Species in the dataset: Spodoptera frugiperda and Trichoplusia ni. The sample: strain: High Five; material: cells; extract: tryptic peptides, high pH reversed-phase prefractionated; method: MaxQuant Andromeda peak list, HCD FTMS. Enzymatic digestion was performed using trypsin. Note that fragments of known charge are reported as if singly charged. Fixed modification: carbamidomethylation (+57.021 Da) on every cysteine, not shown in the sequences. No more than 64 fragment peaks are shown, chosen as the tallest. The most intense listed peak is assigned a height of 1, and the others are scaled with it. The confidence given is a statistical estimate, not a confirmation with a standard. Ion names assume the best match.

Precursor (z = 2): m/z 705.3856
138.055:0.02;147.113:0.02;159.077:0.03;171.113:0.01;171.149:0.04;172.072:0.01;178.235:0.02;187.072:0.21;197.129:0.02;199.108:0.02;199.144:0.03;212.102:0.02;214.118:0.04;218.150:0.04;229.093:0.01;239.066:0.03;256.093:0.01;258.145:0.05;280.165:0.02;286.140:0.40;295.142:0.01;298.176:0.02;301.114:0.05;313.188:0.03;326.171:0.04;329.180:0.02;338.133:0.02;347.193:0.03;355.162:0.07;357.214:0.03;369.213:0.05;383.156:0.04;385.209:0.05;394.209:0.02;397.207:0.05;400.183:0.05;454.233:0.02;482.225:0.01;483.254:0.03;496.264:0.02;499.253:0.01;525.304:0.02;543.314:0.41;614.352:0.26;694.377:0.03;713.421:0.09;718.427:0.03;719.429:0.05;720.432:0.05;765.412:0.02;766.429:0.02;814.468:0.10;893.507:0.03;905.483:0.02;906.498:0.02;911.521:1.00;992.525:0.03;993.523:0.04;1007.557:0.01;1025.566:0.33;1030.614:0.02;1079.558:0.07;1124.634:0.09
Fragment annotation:
y1+	147.113
y2+	218.150
y3+	347.193
y5+	543.314
y6+	614.352
y7+	713.421
y7++	357.214
y8+	814.468
y9+	911.521
y10+	1025.566
y11+	1124.634
b2+	187.072
b3+	286.140
b4+	385.209
b5+	499.253
y3-H2O+	329.180
y5-H2O+	525.304
y9-H2O+	893.507
y10-H2O+	1007.557
b5-NH3+	482.225
a2+	159.077
a3+	258.145
internal-VA	171.113
internal-VV-CO	171.149
internal-PV	197.129
internal-PT	199.108
internal-VV	199.144
internal-NP	212.102
internal-VN	214.118
internal-PTV-H2O	280.165
internal-PTV	298.176
internal-VVN	313.188
internal-PVE	326.171
internal-PTVA	369.213
internal-APVE	397.207
Interpretation: GEVVNPTVAPVEAK
How sure: 99%
Modifications: none; Molecular formula: C62H104N16O21; Theoretical neutral mass: 1408.7562 Da; Intensity explained: 81%; Species: Trichoplusia ni; Order not fixed by the main ion series: G1-E2, P10-V11